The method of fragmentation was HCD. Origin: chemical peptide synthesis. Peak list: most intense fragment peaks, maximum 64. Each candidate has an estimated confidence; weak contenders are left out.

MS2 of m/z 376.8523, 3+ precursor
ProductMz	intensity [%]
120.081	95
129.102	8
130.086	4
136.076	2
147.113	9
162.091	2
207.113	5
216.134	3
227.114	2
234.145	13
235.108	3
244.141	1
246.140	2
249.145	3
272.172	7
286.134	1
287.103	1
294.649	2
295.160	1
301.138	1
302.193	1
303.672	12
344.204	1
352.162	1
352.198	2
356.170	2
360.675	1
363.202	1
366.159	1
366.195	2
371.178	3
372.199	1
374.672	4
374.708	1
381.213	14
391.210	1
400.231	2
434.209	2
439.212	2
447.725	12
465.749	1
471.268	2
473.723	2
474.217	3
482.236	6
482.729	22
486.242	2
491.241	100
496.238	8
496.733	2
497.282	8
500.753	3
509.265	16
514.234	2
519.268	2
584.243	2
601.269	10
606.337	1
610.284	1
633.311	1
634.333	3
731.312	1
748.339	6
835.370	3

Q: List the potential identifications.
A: FSRQNDFSK
Match confidence: 99%

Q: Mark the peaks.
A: {"y1": 147.113, "y2": 234.145, "y3": 381.213, "y4": 496.238, "y5": 610.284, "y7++": 447.725, "y8++": 491.241, "b2": 235.108, "b3": 391.210, "b4": 519.268, "b5": 633.311, "b6": 748.339, "b6++": 374.672, "y1-H2O": 129.102, "y1-NH3": 130.086, "y2-H2O": 216.134, "y3-H2O": 363.202, "y7-NH3++": 439.212, "y8-H2O++": 482.236, "y8-NH3++": 482.729, "b6-NH3": 731.312, "b6-NH3++": 366.159, "a2": 207.113, "prec-NH3+++": 371.178, "internal-SR": 244.141, "internal-SRQ": 372.199, "internal-SRQN": 486.242, "internal-RQND": 514.234, "imm(F)": 120.081}

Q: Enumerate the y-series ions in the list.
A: y1, y2, y3, y4, y5, y7 and y8.

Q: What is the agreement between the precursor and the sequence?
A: Referenced to the computed m/z of 376.8526, the error is -0.8 ppm.

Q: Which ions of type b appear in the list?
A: b2, b3, b4, b5 and b6.